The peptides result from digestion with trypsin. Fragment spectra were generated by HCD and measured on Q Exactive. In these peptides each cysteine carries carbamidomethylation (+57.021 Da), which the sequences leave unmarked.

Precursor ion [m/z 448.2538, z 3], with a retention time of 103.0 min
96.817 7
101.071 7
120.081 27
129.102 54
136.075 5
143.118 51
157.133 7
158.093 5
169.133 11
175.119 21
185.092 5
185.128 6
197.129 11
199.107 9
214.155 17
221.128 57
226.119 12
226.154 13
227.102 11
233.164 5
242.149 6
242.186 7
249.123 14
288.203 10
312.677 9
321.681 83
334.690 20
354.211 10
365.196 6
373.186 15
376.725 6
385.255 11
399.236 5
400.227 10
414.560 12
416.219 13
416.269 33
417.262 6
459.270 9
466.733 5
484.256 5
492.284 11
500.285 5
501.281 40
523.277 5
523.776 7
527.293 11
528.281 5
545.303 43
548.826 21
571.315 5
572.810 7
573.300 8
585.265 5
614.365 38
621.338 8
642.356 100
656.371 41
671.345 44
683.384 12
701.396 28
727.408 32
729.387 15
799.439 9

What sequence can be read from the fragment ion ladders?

Given a precursor m/z of 448.2538 and a charge of 3+, the neutral mass equals 1341.740 Da.

y series (read from the C-terminus; start 19.018, water plus a proton):
y1 175.119: +156.101 = R
y2 288.203: +113.084 = L/I
y4 545.303: +257.100 = a gap that may be A + W, or C(+57.02) + P, or E + Q (this step gives no order)
y5 642.356: +97.053 = P
y6 729.387: +87.031 = S
Step from the final y ion to the whole peptide (MH+): 613.36 = a gap that this step does not resolve

b ions: N-terminus first, starting mass one proton (1.007):
b2 226.154: +225.147 = a gap that may be K + P (this step gives no order)
b3 354.211: +128.057 = Q
b4 501.281: +147.070 = F
b5 614.365: +113.084 = L/I
b6 701.396: +87.031 = S

Reading, N- to C-terminus: <gap 225.147>QFLSP<gap 257.100>LR (unresolved stretches are given as masses). L is written for L/I.

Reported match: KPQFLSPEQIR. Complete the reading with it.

KP accounts for the 225.147 gap (calc. 225.148).
EQ accounts for the 257.100 gap (calc. 257.101).
The peptide's calculated mass is 1341.740 Da.

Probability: 99%
Ions assigned: 101.07 is immonium Q; 120.08 is immonium F; 158.09 is y1-NH3; 175.12 is y1; 185.09 is internal SP; 199.11 is internal PE-CO; 214.16 is internal QI-CO; 226.12 is internal PQ; 226.15 is b2; 227.10 is internal PE; 242.15 is internal QI; 288.20 is y2; 312.68 is y5-H2O^2; 321.68 is y5^2; 354.21 is b3; 365.20 is y6^2; 373.19 is internal PQF; 399.24 is y3-NH3; 484.26 is b4-NH3; 501.28 is b4; 527.29 is y4-H2O; 528.28 is b9^2; 545.30 is y4; 573.30 is internal PQFLS; 614.37 is b5; 642.36 is y5; 683.38 is b6-H2O; 701.40 is b6; 729.39 is y6